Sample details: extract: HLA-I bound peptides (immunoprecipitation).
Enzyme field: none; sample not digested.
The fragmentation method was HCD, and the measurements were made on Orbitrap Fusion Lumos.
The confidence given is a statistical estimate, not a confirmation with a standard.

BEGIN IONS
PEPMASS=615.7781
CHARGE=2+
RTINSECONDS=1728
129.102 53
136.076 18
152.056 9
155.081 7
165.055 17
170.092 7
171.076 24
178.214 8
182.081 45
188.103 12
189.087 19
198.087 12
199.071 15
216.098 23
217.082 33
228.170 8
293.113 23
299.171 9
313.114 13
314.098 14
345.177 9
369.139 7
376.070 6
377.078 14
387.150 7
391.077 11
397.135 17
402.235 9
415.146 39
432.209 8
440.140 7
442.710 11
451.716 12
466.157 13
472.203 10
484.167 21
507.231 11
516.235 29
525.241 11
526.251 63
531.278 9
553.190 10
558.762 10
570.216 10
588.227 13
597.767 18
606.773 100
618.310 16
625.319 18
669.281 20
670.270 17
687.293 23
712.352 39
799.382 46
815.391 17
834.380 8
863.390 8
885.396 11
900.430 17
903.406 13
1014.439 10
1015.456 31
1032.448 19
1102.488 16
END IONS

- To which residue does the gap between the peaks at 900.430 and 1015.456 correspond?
  The residue matching the gap of 115.026 is aspartate (D), residue mass 115.027.

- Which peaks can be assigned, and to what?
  [(182.081, "y1"), (526.251, "y4"), (625.319, "y5"), (712.352, "y6"), (799.382, "y7"), (900.430, "y8"), (1015.456, "y9"), (1102.488, "y10"), (216.098, "b2"), (525.241, "b10 2+"), (293.113, "y2-H2O"), (198.087, "b2-H2O"), (199.071, "b2-NH3"), (313.114, "b3-H2O"), (314.098, "b3-NH3"), (415.146, "b4-NH3"), (588.227, "b6-H2O"), (687.293, "b7-H2O"), (815.391, "b8-H2O"), (903.406, "b9-NH3"), (451.716, "b9-H2O 2+"), (1032.448, "b10-NH3"), (516.235, "b10-H2O 2+"), (188.103, "a2"), (606.773, "precursor-H2O 2+"), (171.076, "internal TS-H2O"), (189.087, "internal TS"), (217.082, "internal DT"), (228.170, "internal VK"), (345.177, "internal KSE"), (402.235, "internal SSVK"), (136.076, "immonium Y")]

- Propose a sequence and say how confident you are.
  #1 QSDTSSVKSEY	99%

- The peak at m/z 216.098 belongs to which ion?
  m/z 216.098 is labelled b2, which refers to the first 2 residues (QS), charge 1+.